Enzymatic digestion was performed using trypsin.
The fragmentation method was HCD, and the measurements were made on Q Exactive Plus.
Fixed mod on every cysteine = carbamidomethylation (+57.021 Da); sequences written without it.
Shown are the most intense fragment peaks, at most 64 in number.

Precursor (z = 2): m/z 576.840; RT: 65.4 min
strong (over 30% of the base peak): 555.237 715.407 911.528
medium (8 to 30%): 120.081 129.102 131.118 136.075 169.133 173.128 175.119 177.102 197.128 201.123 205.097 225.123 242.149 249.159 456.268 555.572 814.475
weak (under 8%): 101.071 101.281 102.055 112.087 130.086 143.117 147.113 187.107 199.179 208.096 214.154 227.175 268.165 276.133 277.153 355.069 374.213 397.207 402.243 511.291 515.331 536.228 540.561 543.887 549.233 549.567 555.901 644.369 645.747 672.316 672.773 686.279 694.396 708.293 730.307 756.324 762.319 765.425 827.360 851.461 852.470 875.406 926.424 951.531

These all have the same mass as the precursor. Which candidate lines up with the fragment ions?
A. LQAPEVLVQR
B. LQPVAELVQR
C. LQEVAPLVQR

Answer: B

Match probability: 99%
Ions assigned: 101.071 (imm. Q), 102.055 (imm. E), 112.087 (imm. R-NH3), 175.119 (y1), 214.154 (a2), 225.123 (b2-NH3), 242.149 (b2), 268.165 (internal-PVA), 397.207 (internal-PVAE), 402.243 (y3), 456.268 (y8(2+)), 511.291 (y9-H2O(2+)), 515.331 (y4), 644.369 (y5), 715.407 (y6), 814.475 (y7), 911.528 (y8)